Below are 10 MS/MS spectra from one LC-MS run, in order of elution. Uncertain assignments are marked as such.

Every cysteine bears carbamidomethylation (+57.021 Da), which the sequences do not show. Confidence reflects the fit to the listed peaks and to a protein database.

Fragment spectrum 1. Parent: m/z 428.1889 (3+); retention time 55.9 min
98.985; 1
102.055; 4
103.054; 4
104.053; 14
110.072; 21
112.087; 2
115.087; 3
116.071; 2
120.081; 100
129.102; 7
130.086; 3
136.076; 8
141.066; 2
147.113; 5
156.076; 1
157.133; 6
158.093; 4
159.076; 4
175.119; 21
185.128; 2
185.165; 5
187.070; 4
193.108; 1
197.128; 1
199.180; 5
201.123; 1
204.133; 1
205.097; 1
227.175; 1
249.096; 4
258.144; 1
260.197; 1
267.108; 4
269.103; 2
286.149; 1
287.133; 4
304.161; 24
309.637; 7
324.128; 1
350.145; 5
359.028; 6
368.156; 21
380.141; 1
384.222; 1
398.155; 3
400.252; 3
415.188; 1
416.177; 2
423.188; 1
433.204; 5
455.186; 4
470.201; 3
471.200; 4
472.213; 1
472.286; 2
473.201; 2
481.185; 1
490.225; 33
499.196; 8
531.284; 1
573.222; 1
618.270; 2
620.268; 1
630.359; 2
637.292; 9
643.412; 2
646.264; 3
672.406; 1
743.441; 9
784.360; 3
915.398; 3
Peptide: no peptide assigned

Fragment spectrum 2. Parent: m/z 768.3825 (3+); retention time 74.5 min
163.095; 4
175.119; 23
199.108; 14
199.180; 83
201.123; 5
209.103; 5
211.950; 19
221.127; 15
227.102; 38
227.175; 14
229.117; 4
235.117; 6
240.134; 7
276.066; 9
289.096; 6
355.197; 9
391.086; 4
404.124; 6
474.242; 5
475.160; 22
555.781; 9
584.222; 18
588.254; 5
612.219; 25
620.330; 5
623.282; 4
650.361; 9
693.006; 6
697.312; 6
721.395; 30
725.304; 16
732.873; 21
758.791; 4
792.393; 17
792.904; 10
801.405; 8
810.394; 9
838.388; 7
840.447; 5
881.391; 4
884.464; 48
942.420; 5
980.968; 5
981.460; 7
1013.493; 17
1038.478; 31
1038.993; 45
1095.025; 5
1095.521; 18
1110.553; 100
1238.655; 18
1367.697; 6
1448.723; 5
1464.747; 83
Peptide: LLDCQAHPEKPEYANFTIR isolated at M+1
Assignment confidence: 0.99
Peak assignments: y(1) (175.119) | y(5) (650.361) | y(6) (721.395) | y(7) (884.464) | y(8) (1013.493) | y(9) (1110.553) | y(9)++ (555.781) | y(10) (1238.655) | y(11) (1367.697) | y(12) (1464.747) | y(12)++ (732.873) | y(13)++ (801.405) | y(16)++ (980.968) | y(17)++ (1038.478) | y(18)++ (1095.025) | b(2) (227.175) | b(7) (838.388) | y(13)-H2O++ (792.393) | a(2) (199.180) | a(7) (810.394) | internal-PE-CO (199.108) | internal-LD-CO (201.123) | internal-AH (209.103) | internal-PE (227.102) | internal-LD (229.117) | internal-HP (235.117) | internal-DC (276.066) | internal-CQ (289.096) | internal-PEK (355.197) | internal-DCQ (404.124) | internal-DCQA (475.160) | y(18)++ 13C (1095.521)

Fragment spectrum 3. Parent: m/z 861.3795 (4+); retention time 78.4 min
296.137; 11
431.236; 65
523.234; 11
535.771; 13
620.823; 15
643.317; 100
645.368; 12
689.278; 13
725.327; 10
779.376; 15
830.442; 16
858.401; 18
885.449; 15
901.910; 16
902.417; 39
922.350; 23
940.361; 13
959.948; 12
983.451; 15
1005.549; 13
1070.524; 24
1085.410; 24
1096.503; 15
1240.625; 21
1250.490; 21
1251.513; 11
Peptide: ASHFCSYSYFPQYSGTSDDGINANKPDGQAR isolated at M+2
Assignment confidence: 0.90
Peak assignments: y(4) (431.236) | y(6) (643.317) | y(8) (885.449) | y(10) (1070.524) | y(10)++ (535.771) | y(12) (1240.625) | y(12)++ (620.823) | y(15)++ (779.376) | y(17)++ (858.401) | y(18)++ (901.910) | y(19)++ (983.451) | b(3) (296.137) | b(8) (940.361) | b(10) (1250.490) | b(8)-H2O (922.350) | b(9)-H2O (1085.410) | y(18)++ 13C (902.417)

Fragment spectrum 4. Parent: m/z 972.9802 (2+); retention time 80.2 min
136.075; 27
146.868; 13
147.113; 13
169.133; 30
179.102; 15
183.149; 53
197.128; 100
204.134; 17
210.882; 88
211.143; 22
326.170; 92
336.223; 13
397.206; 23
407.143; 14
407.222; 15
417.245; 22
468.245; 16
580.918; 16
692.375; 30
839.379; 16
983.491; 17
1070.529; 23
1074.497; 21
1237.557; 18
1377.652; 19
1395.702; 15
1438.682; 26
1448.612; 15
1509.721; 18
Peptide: VPIDAASGYSYQFQNVGK isolated at M+1
Assignment confidence: 0.90
Peak assignments: y(1) (147.113) | y(2) (204.134) | y(4) (417.245) | y(6) (692.375) | y(8) (983.491) | y(9) (1070.529) | y(12) (1377.652) | b(2) (197.128) | b(4)-H2O (407.222) | b(14)-H2O (1509.721) | a(2) (169.133) | internal-PI-CO (183.149) | internal-PI (211.143) | internal-PID (326.170) | internal-PIDA (397.206) | internal-PIDAA (468.245) | Y immonium (136.075)

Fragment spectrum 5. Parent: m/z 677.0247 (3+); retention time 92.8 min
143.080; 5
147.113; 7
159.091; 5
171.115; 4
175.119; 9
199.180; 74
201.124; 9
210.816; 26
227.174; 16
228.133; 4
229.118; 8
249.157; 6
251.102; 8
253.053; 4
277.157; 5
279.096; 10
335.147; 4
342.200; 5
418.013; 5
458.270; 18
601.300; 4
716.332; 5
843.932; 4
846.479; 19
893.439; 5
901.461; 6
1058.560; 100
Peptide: LIDYINTHPDFIQPVSR isolated at M+1
Assignment confidence: 0.90
Peak assignments: y(1) (175.119) | y(4) (458.270) | y(7) (846.479) | y(9) (1058.560) | y(14)++ (843.932) | y(15)+++ (601.300) | b(2) (227.174) | b(3) (342.200) | a(2) (199.180) | internal-ID-CO (201.124) | internal-IN (228.133) | internal-ID (229.118) | internal-DY-CO (251.102) | internal-DY (279.096)

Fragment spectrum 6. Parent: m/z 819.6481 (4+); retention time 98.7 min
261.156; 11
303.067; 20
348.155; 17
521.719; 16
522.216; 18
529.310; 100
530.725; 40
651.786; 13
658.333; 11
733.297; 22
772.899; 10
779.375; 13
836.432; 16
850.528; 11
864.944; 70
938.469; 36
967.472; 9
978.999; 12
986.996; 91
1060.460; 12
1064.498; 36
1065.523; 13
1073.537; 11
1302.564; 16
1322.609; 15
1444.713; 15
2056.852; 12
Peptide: NETHNHPTEIEPFGGAATCLGGAIRDPLSGR isolated at M+1
Assignment confidence: 0.60
Peak assignments: y(5) (529.310) | y(17)++ (836.432) | y(18)++ (864.944) | y(19)++ (938.469) | y(20)++ (986.996) | y(20)+++ (658.333) | b(6) (733.297) | b(9) (1060.460) | b(9)++ (530.725) | b(11) (1302.564) | b(11)++ (651.786) | b(9)-H2O++ (521.719) | b(9)-NH3++ (522.216)

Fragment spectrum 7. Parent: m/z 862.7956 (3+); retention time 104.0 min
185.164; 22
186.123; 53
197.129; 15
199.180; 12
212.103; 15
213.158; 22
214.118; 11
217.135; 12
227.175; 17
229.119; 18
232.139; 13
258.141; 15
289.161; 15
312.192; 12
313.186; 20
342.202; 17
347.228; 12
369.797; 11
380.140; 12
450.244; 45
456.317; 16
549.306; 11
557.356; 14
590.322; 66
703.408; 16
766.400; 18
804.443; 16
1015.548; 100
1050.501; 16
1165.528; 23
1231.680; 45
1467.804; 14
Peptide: LLQPTILYVDQNGNPNTLSTIGGR isolated at M+2
Assignment confidence: 0.55
Alternative assignments: LLQPTILYVDQN[Deamidated]GNPNTLSTIGGR isolated at M+1, 0.25; LLQPTILYVDQNGN[Deamidated]PNTLSTIGGR isolated at M+1, 0.05
Peak assignments, taking the likeliest candidate: y(2) (232.139) | y(3) (289.161) | y(6) (590.322) | y(7) (703.408) | y(10) (1015.548) | b(2) (227.175) | a(2) (199.180) | internal-PTI (312.192)

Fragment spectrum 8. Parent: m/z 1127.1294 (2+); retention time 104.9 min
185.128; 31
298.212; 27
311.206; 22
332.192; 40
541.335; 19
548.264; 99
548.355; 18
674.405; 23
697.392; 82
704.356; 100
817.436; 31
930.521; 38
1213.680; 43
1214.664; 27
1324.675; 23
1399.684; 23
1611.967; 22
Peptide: AILATAQELQSPVILGVSEGAGK isolated at M+1
Assignment confidence: 0.90
Peak assignments: y(4) (332.192) | y(6) (548.264) | y(8) (704.356) | y(9) (817.436) | y(10) (930.521) | y(13) (1213.680) | b(2) (185.128) | b(3) (298.212) | b(6) (541.335)

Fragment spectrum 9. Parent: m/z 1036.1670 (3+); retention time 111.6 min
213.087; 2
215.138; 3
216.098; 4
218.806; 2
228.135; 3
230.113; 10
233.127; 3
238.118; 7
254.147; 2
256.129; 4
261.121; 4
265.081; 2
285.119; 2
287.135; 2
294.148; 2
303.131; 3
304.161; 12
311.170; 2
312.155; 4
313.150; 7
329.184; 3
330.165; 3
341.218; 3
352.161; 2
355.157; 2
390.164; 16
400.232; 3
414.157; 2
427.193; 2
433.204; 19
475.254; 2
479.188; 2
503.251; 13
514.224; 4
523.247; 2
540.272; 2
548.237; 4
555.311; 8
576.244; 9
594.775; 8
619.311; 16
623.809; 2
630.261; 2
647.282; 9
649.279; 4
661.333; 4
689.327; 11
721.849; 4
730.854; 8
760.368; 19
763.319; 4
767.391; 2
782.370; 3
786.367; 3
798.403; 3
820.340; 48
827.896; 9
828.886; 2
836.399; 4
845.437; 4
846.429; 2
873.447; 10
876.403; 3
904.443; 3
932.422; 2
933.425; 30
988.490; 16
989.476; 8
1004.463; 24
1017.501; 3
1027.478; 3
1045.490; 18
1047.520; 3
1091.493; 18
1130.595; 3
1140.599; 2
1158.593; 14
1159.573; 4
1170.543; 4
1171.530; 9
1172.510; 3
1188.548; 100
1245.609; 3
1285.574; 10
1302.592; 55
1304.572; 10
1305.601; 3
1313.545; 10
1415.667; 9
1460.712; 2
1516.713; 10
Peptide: LPYEWALDGISNTQTINPSALGNTDEER isolated at M+2
Assignment confidence: 0.99
Peak assignments: y(2) (304.161) | y(3) (433.204) | y(4) (548.237) | y(5) (649.279) | y(6) (763.319) | y(7) (820.340) | y(8) (933.425) | y(9) (1004.463) | y(10) (1091.493) | y(11) (1188.548) | y(11)++ (594.775) | y(12) (1302.592) | y(13) (1415.667) | y(14) (1516.713) | b(4) (503.251) | b(5) (689.327) | b(6) (760.368) | b(7) (873.447) | b(8) (988.490) | b(9) (1045.490) | b(10) (1158.593) | b(11) (1245.609) | b(13) (1460.712) | y(2)-NH3 (287.135) | y(11)-H2O (1170.543) | y(11)-NH3 (1171.530) | y(12)-NH3 (1285.574) | b(9)-H2O (1027.478) | a(4) (475.254) | a(5) (661.333) | a(9) (1017.501) | internal-TI (215.138) | internal-NT (216.098) | internal-IN (228.135) | internal-TQ (230.113) | internal-PY-CO (233.127) | internal-PSA-H2O (238.118) | internal-PSA (256.129) | internal-PY (261.121) | internal-SNT-H2O (285.119) | internal-SNT (303.131) | internal-TIN-H2O (311.170) | internal-TIN (329.184) | internal-PYE (390.164) | internal-YEW (479.188) | internal-PYEW (576.244) | internal-PYEWA (647.282)

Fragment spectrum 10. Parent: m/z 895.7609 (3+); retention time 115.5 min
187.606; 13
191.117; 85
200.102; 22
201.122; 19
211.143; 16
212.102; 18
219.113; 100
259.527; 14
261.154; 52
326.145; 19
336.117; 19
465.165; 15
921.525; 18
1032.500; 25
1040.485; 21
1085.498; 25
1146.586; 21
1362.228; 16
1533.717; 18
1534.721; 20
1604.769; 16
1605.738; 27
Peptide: AFAQVDGYEVALCDIKQEWAEGGK isolated at M+1
Assignment confidence: 0.60
Peak assignments: y(3) (261.154) | y(9) (1032.500) | y(13) (1533.717) | y(14) (1604.769) | b(2) (219.113) | a(2) (191.117) | internal-AQ (200.102) | internal-DGY (336.117) | y(13) 13C (1534.721)

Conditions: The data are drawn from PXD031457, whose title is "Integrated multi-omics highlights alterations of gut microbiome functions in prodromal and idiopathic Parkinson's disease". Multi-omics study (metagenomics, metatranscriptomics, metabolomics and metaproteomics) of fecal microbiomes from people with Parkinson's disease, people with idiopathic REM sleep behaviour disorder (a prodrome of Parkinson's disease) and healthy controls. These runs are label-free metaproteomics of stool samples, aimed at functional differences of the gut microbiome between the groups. Experimental condition: organism: human gut metagenome; material: feces. Proteolysis was carried out with trypsin. The mass spectrometer used for acquisition was Q Exactive HF.